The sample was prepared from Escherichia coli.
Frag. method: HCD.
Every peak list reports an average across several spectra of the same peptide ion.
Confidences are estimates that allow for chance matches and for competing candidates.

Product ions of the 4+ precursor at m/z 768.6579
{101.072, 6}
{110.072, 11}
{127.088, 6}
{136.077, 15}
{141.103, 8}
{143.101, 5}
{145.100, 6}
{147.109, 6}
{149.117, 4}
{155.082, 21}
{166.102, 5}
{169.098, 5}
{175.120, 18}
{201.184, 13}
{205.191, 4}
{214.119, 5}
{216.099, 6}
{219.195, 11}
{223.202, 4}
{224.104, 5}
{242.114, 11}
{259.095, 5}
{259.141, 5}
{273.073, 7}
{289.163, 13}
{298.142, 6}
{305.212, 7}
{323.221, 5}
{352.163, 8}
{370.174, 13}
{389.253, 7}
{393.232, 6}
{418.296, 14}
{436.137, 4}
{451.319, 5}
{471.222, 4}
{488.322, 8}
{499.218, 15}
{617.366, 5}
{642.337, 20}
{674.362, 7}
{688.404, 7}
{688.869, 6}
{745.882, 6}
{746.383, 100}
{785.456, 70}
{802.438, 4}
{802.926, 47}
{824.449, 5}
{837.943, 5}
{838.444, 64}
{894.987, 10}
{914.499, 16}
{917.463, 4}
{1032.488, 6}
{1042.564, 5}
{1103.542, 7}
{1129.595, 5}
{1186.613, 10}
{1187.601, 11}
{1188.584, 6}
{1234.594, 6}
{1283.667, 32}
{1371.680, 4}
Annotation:
Imm-Q: 101.072
int(PG-CO): 127.088
int(PA-CO): 141.103
int(PG): 155.082
int(PA): 169.098
y1: 175.120
int(NT): 216.099
int(PGS-H2O): 224.104
int(PGS): 242.114
int(EPA): 298.142
tag ion: 305.212
int(PGSQ): 370.174
y3: 389.253
y7++: 393.232
b1: 418.296
y4: 488.322
int(PGSQE): 499.218
y5: 617.366
y12++: 642.337
y6: 688.404
b10++: 688.869
b11++: 746.383
y7: 785.456
b12++: 802.926
b13++: 838.444
b14++: 894.987
y8: 914.499
y9: 1042.564
y10: 1129.595
y11: 1186.613
y11 13C: 1187.601
y12: 1283.667
ID: [+304.2054]-LGNTRPC[+57.0215]TTADLALPGSQEPAEVTLR
Match confidence: 99%
Modifications: an iTRAQ 8-plex tag on the N-terminus and carbamidomethylation on C7 | Formula: C123[13C]7H219N38[15N]O44S | Organism: Escherichia coli | Residues whose order the peaks leave open: G2-A10, T24-L25